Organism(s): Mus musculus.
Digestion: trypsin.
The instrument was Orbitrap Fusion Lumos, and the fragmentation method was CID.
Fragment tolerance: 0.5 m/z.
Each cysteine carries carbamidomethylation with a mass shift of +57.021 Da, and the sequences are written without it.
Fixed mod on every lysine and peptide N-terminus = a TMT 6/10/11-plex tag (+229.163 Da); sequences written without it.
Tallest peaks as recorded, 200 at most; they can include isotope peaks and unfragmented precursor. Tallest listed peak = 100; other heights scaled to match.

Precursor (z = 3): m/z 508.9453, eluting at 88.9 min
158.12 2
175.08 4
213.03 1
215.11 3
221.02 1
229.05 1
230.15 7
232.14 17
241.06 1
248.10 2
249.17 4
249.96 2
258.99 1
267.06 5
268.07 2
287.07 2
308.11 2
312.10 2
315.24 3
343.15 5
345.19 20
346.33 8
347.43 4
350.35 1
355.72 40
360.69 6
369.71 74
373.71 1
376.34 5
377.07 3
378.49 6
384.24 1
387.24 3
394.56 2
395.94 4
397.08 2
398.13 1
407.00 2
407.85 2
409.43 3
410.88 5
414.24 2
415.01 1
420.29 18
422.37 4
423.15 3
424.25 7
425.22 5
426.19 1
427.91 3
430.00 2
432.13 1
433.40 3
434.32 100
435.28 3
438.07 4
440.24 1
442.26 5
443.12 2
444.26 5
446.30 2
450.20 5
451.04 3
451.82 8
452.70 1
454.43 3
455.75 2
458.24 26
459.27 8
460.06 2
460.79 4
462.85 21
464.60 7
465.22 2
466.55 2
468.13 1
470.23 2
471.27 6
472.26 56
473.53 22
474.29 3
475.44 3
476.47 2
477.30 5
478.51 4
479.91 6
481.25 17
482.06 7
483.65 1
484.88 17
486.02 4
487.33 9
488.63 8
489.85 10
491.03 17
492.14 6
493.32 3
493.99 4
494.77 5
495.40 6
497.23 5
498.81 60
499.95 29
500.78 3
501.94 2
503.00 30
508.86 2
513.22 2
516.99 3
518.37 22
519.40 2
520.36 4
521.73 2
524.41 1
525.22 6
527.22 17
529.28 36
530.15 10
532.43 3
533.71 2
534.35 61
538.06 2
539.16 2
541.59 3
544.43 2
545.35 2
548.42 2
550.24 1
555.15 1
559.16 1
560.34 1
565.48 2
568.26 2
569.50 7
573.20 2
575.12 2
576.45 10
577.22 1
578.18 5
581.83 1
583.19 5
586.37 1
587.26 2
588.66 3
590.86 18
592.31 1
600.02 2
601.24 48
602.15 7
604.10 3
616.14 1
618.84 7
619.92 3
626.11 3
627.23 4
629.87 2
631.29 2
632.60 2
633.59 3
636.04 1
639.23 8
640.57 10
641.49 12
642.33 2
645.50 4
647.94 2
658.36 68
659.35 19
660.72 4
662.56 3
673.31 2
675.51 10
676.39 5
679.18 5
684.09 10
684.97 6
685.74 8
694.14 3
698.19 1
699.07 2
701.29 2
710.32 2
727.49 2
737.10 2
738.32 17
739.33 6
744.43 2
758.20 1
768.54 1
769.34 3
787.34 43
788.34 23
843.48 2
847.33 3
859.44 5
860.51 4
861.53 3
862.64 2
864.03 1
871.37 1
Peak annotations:
ion	m/z
b5++	434.32
b4++	369.71
y6	658.36
b7++	534.35
b6++	498.81
b2	472.26
b3	601.24
y7	787.34
y5	529.28
parent-H2O+++	503.00
y4	458.24
y7 M+1	788.34
y9-H2O++	518.37
y8++	462.85
y3	345.19
y6 M+1	659.35
b8++	590.86
b4	738.32
y9++	527.22
y2	232.14
y5 M+1	530.15
b6-H2O++	489.85
y4 M+1	459.27
b3 M+1	602.15
b4 M+1	739.33
a2	444.26
b1	343.15
y1	175.08
a1	315.24
Sequences that fit:
#1 LEEHEEALLGR, confident
Mods: only the fixed ones | Precursor mass error: -0.4 ppm | Cleavages seen: 10 of 10 | From protein: Golgb1 protein (Golgb1, B2RWW2) | Location: 269-279 | Protein's organism: Mus musculus | Measured neutral mass: 1523.814 Da